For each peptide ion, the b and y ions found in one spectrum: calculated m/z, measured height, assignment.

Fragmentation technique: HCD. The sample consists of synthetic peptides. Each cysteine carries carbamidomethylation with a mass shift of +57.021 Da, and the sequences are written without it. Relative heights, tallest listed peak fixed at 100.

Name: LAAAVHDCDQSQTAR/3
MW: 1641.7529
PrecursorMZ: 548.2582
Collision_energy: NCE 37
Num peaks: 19
175.1190 16 y1
185.1284 34 b2
246.1561 7 y2
256.1656 6 b3
347.2037 12 y3
475.2623 10 y4
562.2944 25 y5
609.2518 100 y10(2+)
658.7860 12 y11(2+)
690.3529 30 y6
694.3046 9 y12(2+)
729.8231 24 y13(2+)
765.3417 16 y14(2+)
805.3799 13 y7
953.4146 2 b9
965.4105 46 y8
1080.4375 78 y9
1217.4963 39 y10
1316.5648 3 y11

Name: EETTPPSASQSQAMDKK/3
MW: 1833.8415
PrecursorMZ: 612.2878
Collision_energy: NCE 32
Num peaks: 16
147.1128 5 y1
259.0925 6 b2
275.2078 10 y2
360.1401 1 b3
390.2347 2 y3
521.2752 2 y4
590.7850 2 y11(2+)
592.3123 3 y5
639.3113 18 y12(2+)
687.8377 100 y13(2+)
720.3709 1 y6
738.3616 5 y14(2+)
807.4029 4 y7
1022.4935 3 y9
1180.5626 2 y11
1277.6155 4 y12

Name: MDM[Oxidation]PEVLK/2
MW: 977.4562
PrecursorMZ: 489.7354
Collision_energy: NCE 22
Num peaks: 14
147.1128 17 y1
247.0747 40 b2
260.1969 12 y2
359.2653 6 y3
366.7017 31 y6(2+)
394.1101 36 b3
424.2151 19 y7(2+)
488.3079 1 y4
585.3607 100 y5
620.2054 4 b5
719.2739 8 b6
732.3961 64 y6
832.3579 8 b7
847.4230 96 y7

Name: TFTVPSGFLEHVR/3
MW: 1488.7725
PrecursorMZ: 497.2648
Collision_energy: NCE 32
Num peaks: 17
175.1190 6 y1
249.1234 20 b2
274.1874 4 y2
327.1901 3 y5(2+)
350.1711 7 b3
400.7243 2 y6(2+)
411.2463 11 y3
429.2350 7 y7(2+)
472.7511 11 y8(2+)
521.2775 100 y9(2+)
540.2889 16 y4
570.8116 4 y10(2+)
653.3729 16 y5
800.4413 5 y6
857.4628 22 y7
944.4948 32 y8
1041.5476 29 y9

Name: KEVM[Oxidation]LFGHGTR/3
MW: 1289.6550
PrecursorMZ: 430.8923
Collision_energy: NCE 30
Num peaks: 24
175.1190 17 y1
235.6271 82 y4(2+)
252.6280 9 b4(2+)
258.1448 6 b2
264.1379 34 y5(2+)
276.1666 7 y2
333.1881 95 y3
337.6721 28 y6(2+)
357.2133 9 b3
394.2141 18 y7(2+)
467.7318 29 y8(2+)
470.2470 35 y4
479.7444 3 b8(2+)
504.2487 16 b4
508.2551 3 b9(2+)
517.2660 26 y9(2+)
527.2685 100 y5
581.7873 19 y10(2+)
617.3327 17 b5
674.3369 40 y6
764.4011 1 b6
787.4210 21 y7
821.4226 4 b7
934.4564 5 y8

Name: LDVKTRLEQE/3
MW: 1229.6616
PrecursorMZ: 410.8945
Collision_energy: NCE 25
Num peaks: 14
148.0604 60 y1
229.1183 52 b2
276.1190 2 y2
328.1867 7 b3
357.2189 12 b6(2+)
413.7609 10 b7(2+)
452.2484 17 y7(2+)
478.2822 62 b8(2+)
501.7826 48 y8(2+)
559.2960 100 y9(2+)
713.4304 5 b6
775.3945 10 y6
903.4894 5 y7
955.5571 7 b8